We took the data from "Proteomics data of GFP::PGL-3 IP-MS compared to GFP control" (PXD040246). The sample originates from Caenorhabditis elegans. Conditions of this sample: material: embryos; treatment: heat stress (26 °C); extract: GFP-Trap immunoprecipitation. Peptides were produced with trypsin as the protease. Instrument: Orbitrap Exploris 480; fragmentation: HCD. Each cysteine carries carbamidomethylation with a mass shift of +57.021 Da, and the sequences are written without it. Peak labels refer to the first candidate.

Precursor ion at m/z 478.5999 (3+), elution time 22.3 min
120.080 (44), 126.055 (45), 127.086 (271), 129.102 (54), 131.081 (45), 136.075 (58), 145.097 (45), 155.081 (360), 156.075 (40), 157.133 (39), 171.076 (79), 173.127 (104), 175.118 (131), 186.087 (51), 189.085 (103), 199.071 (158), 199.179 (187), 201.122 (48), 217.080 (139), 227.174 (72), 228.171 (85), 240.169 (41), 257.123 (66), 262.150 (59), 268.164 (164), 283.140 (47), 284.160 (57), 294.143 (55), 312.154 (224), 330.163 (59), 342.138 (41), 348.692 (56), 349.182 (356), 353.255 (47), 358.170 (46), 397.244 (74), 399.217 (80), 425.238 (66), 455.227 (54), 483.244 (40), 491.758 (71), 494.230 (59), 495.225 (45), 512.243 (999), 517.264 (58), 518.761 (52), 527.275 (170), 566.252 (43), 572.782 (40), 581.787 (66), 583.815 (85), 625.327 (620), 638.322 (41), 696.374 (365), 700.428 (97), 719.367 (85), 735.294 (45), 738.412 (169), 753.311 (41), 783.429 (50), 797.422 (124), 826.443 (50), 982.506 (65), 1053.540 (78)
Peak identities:
| m/z | ion |
|---|---|
| 175.12 | y(1)+ +R |
| 696.37 | y(6)+ |
| 348.69 | y(6)++ |
| 797.42 | y(7)+ +T |
| 399.22 | y(7)++ |
| 982.51 | y(9)+ +GQ |
| 491.76 | y(9)++ |
| 1053.54 | y(10)+ +A |
| 527.28 | y(10)++ |
| 583.82 | y(11)++ +I |
| 155.08 | b(2)+ +GP |
| 268.16 | b(3)+ +L |
| 738.41 | b(8)+ |
| 483.24 | y(9)-NH3++ |
| 518.76 | y(10)-NH3++ |
| 127.09 | a(2)+ |
| 240.17 | a(3)+ |
| 257.12 | internal AGQ |
| 358.17 | internal AGQT |
Candidate: GPLIAGQTPTHSVR
Chance of being right: 99%
Formula: C62H104N20O19; Calculated monoisotopic mass: 1432.7787 Da; Share of listed intensity explained: 33%; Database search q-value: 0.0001; From protein: Protein transport protein sec-16A.1 (sec-16A.1, P34643); Organism: Caenorhabditis elegans; Order not shown by the fragments: G1-P2, G6-Q7, P9-V13